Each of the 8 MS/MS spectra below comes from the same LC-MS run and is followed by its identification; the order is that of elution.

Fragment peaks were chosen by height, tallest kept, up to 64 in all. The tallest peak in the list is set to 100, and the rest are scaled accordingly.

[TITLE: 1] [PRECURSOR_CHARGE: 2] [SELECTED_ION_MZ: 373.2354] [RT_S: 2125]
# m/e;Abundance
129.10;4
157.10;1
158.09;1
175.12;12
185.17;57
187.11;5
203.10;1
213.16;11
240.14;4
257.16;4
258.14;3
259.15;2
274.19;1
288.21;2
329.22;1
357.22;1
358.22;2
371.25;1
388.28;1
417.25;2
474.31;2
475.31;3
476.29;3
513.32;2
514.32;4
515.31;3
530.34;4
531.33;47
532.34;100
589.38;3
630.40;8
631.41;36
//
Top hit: GVITSIR
Certainty: 90%
Ions assigned: 129.10 = a2; 157.10 = b2; 158.09 = y1-NH3; 175.12 = y1; 288.21 = y2; 476.29 = y4; 589.38 = y5
Likely interfering peptide: IVGSLVR (2+, m/z 372.25): 213.16 = b2; 274.19 = y2; 357.22 = b4; 474.31 = y4; 531.33 = y5; 630.40 = y6

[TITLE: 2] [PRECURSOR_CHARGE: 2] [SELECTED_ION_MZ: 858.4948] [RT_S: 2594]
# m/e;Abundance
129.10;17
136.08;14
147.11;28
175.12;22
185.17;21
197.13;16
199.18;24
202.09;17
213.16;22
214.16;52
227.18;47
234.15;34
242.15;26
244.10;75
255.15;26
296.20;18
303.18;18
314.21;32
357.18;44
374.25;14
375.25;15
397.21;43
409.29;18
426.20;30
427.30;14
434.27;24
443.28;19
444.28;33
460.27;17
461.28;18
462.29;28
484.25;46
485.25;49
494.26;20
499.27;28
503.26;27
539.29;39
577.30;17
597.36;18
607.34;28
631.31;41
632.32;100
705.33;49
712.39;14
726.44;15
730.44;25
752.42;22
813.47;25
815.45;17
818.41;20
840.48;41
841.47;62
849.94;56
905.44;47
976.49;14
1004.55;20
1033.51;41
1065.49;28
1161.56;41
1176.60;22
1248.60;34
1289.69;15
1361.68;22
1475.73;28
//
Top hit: IVTILGDTRPTDTSVK
Certainty: 99%
Ions assigned: 129.10 = y1-H2O; 147.11 = y1; 185.17 = a2; 213.16 = b2; 296.20 = b3-H2O; 314.21 = b3; 409.29 = b4-H2O; 427.30 = b4; 434.27 = y4; 752.42 = y14++; 1004.55 = y9; 1176.60 = y11; 1289.69 = y12
Likely interfering peptide: QISNLQQSISDAEQR (2+, m/z 858.94): 175.12 = y1; 242.15 = b2; 303.18 = y2; 503.26 = y4; 705.33 = y6; 818.41 = y7; 905.44 = y8; 1033.51 = y9; 1161.56 = y10; 1475.73 = y13

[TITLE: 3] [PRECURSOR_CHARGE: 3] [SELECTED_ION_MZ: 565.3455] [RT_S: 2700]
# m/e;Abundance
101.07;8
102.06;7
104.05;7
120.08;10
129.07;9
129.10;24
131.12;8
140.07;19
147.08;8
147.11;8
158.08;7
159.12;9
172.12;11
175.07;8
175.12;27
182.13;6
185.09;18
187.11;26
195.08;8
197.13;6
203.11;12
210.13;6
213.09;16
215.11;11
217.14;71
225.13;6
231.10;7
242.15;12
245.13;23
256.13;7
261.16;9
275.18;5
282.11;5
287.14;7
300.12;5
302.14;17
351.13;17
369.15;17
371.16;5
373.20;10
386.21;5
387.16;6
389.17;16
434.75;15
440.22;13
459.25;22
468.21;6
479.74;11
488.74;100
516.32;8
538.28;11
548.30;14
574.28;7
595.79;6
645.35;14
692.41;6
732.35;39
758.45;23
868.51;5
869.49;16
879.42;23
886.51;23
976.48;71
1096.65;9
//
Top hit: LQDLKPNAEIVLVNK
Certainty: 90%
Ions assigned: 147.11 = y1; 225.13 = b2-NH3; 242.15 = b2; 261.16 = y2; 434.75 = y8-NH3++; 868.51 = y8-NH3; 1096.65 = y10

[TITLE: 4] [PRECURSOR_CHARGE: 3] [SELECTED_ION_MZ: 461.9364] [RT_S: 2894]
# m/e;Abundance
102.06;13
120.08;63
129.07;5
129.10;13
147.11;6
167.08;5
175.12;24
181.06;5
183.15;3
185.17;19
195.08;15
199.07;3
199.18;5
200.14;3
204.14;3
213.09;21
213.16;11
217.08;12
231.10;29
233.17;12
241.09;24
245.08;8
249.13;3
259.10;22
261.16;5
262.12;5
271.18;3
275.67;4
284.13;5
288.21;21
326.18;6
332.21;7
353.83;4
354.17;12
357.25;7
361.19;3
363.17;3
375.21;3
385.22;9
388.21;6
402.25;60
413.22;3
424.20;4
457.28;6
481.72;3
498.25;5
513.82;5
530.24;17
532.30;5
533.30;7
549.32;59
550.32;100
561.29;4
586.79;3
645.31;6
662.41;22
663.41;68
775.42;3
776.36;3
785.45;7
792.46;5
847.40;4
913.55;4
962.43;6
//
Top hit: DEILKADELPIK
Certainty: 90%
Ions assigned: 102.06 = imm(E); 129.10 = y1-H2O; 147.11 = y1; 217.08 = a2; 245.08 = b2; 357.25 = y3; 457.28 = y8++; 513.82 = y9++; 785.45 = y7; 913.55 = y8
Likely interfering peptide: VILPDAMFHGER (3+, m/z 462.25): 175.12 = y1; 213.16 = b2; 361.19 = y3; 498.25 = y4; 645.31 = y5; 776.36 = y6; 847.40 = y7; 962.43 = y8

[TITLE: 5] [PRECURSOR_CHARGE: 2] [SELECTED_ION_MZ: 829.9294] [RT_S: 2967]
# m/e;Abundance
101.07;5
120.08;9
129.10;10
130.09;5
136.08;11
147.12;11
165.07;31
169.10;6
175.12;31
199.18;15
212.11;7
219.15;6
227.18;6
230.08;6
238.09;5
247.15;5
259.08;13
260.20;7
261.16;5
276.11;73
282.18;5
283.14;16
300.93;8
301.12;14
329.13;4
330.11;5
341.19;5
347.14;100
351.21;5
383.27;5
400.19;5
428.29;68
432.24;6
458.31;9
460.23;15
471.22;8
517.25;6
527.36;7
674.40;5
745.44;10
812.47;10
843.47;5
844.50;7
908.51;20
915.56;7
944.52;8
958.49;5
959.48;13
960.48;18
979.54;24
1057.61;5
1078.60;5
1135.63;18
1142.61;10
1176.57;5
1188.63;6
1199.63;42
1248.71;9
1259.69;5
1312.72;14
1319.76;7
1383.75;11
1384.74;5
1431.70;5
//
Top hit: M[+15.9949]QALGYAYAM[+15.9949]VPAIK
Certainty: 99%
Ions assigned: 101.07 = imm(Q); 129.10 = y1-H2O; 130.09 = y1-NH3; 136.08 = imm(Y); 147.12 = y1; 169.10 = int. PA; 212.11 = b2-CH4SO; 259.08 = b2-NH3; 260.20 = y2; 276.11 = b2; 282.18 = int. PAI; 283.14 = b3-CH4SO; 329.13 = b3-H2O; 347.14 = b3; 428.29 = y4; 432.24 = a4; 460.23 = b4; 517.25 = b5; 527.36 = y5; 674.40 = y6; 745.44 = y7; 844.50 = y8-CH4SO; 908.51 = y8; 979.54 = y9; 1078.60 = y10-CH4SO; 1135.63 = y11-CH4SO; 1142.61 = y10; 1199.63 = y11; 1248.71 = y12-CH4SO; 1312.72 = y12; 1319.76 = y13-CH4SO; 1383.75 = y13

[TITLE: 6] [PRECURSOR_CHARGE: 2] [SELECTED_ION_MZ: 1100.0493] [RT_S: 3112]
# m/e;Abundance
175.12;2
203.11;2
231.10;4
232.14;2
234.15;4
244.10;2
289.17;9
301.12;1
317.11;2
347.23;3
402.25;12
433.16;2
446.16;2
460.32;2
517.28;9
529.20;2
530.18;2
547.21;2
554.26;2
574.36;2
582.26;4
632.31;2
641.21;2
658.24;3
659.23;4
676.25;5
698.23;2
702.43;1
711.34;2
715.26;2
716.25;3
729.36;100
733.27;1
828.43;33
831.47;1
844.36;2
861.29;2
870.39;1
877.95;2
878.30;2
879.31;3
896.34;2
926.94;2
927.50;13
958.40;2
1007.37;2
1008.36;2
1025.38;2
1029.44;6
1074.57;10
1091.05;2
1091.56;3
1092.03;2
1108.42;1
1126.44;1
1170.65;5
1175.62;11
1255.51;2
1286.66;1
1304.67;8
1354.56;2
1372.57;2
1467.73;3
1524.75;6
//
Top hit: SIEDHFDNAPELEQNLLSK
Certainty: 99%
Ions assigned: 234.15 = y2; 347.23 = y3; 460.32 = y4; 554.26 = a5; 574.36 = y5; 582.26 = b5; 702.43 = y6; 831.47 = y7; 844.36 = b7; 870.39 = b15++; 877.95 = y15++; 926.94 = b16++; 958.40 = b8; 1029.44 = b9; 1091.05 = p-H2O++; 1091.56 = p-H2O++ 13C; 1170.65 = y10

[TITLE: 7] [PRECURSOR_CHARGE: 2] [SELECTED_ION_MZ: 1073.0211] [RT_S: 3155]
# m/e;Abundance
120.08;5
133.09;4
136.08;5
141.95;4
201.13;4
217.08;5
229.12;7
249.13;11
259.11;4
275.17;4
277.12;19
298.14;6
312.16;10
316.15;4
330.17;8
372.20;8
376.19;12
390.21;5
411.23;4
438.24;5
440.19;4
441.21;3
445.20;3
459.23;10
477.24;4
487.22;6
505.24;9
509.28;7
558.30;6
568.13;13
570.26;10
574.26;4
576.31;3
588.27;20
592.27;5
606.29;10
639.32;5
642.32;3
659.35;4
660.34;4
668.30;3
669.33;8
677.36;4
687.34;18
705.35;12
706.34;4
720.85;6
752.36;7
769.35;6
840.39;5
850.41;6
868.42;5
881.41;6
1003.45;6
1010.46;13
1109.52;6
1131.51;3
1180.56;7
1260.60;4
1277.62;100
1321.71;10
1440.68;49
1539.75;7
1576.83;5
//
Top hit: EFLDTVYPAVEENEAYQK
Certainty: 99%
Ions assigned: 120.08 = imm(F); 136.08 = imm(Y); 201.13 = int. TV; 217.08 = int. DT; 229.12 = int. LD; 249.13 = a2; 259.11 = b2-H2O; 275.17 = y2; 277.12 = b2; 298.14 = int. DTV-H2O; 312.16 = int. LDT-H2O; 316.15 = int. DTV; 330.17 = int. LDT; 372.20 = b3-H2O; 376.19 = int. FLD; 390.21 = b3; 438.24 = y3; 477.24 = a4; 487.22 = b4-H2O; 505.24 = b4; 509.28 = y4; 588.27 = b5-H2O; 606.29 = b5; 639.32 = y11++; 677.36 = a6; 687.34 = b6-H2O; 705.35 = b6; 720.85 = y12++; 752.36 = y6; 850.41 = b7-H2O; 868.42 = b7; 881.41 = y7; 1010.46 = y8; 1109.52 = y9; 1180.56 = y10; 1260.60 = y11-NH3; 1277.62 = y11; 1440.68 = y12; 1539.75 = y13

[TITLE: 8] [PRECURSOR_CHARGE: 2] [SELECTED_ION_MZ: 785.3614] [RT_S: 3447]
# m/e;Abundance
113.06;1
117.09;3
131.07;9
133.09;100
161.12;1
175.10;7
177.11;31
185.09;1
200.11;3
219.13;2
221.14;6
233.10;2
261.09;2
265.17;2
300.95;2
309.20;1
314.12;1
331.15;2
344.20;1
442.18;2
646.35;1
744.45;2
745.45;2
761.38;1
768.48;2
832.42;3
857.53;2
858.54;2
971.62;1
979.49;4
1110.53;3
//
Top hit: EMAQMFADALEDAK
Certainty: 90%
Ions assigned: 233.10 = a2; 261.09 = b2; 314.12 = b3-H2O; 442.18 = b4-H2O; 646.35 = y6; 761.38 = y7; 832.42 = y8; 979.49 = y9; 1110.53 = y10

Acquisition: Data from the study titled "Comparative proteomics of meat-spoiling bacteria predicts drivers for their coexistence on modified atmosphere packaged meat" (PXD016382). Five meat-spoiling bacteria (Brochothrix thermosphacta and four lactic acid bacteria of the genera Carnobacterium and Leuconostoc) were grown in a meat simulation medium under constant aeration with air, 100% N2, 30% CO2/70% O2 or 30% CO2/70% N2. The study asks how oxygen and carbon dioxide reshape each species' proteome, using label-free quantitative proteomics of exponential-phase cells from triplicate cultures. Recorded for this sample: material: bacterial cells; medium: meat simulation medium; time: exponential growth phase. The protease used was trypsin. Instrument: Q Exactive HF-X; fragmentation: HCD.